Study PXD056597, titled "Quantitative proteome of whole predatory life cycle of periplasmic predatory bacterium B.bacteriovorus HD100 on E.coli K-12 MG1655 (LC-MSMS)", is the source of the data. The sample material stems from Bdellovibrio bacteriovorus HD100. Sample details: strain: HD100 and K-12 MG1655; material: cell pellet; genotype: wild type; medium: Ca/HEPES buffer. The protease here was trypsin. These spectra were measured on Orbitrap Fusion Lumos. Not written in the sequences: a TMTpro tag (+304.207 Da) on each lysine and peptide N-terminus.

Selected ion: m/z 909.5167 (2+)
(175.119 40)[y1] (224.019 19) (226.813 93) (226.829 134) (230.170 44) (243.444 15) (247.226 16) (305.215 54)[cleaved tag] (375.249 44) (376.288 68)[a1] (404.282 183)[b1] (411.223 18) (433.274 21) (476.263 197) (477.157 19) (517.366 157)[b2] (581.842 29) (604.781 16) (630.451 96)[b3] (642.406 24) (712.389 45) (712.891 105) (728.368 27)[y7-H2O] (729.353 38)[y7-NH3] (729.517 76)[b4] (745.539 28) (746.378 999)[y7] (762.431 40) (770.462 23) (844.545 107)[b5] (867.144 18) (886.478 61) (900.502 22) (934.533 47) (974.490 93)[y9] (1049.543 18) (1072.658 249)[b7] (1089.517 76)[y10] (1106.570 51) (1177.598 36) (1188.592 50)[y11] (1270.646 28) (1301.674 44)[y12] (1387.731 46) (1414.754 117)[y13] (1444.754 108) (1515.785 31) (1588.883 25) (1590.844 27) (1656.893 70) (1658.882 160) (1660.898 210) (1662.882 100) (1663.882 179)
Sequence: VLLVDLDPQSSATR
Posterior probability: 0.99
Elemental formula: C73[13C]7H137N19[15N]2O26
Precursor error: -1.7 ppm
Share of listed intensity explained: 53%
Bonds covered: 7 of 13
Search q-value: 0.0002
From protein: Chromosome partitioning protein ParA (B9G79_07560, A0A1Z3N7K3)
Position in protein: 34-47
Observed mass: 1817.019 Da
Probable second peptide in the scan: AGPLAGYPVVDMGIR (2+, m/z 910.51): b2 433.274, y4 476.263, y8 886.478, b7 934.533, y9 1049.543, y10 1106.570, y11 1177.598, y13 1387.731, y14 1444.754